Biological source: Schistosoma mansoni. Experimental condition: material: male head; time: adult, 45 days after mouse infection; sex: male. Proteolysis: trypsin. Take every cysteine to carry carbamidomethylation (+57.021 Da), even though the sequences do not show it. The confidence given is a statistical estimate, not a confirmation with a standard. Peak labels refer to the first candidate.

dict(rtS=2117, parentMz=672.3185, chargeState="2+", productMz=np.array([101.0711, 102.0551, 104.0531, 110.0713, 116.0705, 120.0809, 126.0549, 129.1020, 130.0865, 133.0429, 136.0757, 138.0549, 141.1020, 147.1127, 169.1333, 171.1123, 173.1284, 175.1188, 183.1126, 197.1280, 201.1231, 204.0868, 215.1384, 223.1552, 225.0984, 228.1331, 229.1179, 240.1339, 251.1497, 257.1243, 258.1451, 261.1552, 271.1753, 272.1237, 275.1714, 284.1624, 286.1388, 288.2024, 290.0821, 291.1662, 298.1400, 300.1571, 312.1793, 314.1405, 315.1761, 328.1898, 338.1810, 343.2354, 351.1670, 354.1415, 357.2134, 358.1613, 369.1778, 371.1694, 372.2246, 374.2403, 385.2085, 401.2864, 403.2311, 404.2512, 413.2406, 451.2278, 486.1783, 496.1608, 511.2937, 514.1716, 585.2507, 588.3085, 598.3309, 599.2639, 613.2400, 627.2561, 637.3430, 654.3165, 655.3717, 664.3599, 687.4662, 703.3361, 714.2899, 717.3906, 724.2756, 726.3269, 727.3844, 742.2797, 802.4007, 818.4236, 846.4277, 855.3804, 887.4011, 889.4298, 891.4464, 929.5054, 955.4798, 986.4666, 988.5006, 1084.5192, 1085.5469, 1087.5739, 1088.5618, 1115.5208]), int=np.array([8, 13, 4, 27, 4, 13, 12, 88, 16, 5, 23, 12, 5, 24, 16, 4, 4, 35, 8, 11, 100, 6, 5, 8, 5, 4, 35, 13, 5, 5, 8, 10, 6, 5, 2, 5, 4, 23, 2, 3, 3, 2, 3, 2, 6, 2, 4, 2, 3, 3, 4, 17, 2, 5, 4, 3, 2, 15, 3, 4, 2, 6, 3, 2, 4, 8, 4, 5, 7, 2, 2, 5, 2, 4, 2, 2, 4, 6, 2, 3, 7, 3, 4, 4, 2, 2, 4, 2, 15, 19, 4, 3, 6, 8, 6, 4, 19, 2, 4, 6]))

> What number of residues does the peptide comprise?
Length: 11 residues.

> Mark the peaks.
201.12 a2
129.10 y1-H2O
229.12 b2
110.07 imm. H
147.11 y1
358.16 b3
130.09 y1-NH3
887.40 y7
102.06 imm. E
261.16 y2
514.17 int(CESH)
986.47 y8
598.33 y5
1115.52 y9
133.04 imm. C(cam)
357.21 y3-NH3
511.29 y4
338.18 int(SHI)
374.24 y3
354.14 int(ESH)
599.26 b10²⁺

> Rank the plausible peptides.
#1 DIEVCESHINK: secure

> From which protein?
Mitochondrial proton/calcium exchanger protein (A0A5K4F3M2), residues 658 to 668 (shared; other genes: 1).

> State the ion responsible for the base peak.
The ion observed at m/z 201.1231 is a2. It represents the first 2 residues (DI), charge 1+, minus CO.

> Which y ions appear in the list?
y1, y2, y3, y4, y5, y7, y8 and y9.